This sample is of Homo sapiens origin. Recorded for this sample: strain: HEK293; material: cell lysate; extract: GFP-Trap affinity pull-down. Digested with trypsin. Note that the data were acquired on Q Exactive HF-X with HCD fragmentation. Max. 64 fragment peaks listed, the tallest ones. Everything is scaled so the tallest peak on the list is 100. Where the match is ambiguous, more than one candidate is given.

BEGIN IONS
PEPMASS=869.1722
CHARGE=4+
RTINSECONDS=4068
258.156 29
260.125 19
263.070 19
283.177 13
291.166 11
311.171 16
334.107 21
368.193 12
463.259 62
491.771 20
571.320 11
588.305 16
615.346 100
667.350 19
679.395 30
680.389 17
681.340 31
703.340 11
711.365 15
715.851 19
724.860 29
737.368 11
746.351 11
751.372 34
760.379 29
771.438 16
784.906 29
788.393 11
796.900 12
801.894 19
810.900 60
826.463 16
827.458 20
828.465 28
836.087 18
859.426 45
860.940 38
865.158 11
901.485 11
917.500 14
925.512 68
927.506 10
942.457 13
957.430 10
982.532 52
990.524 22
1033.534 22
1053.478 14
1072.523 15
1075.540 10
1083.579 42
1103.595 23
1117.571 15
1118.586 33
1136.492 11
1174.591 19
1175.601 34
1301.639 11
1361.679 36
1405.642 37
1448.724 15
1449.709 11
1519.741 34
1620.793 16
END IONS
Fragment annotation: {"291.166": "y3", "615.346": "y6", "771.438": "y8", "828.465": "y9", "925.512": "y10", "463.259": "y10^2", "982.532": "y11", "491.771": "y11^2", "1083.579": "y12", "1053.478": "b21^2", "711.365": "y16-NH3^2", "311.171": "PGGV internal"}
Proposed peptides:
* SVGDGETVEFDVVEGEKGAEAANVTGPGGVPVQGSK selected as M+1 [0.80]
* SVGDGETVEFDVVEGEKGAEAAN(deam)VTGPGGVPVQGSK [0.05]
Taxon: Homo sapiens; Measured neutral mass: 3472.660 Da (M+1 peak)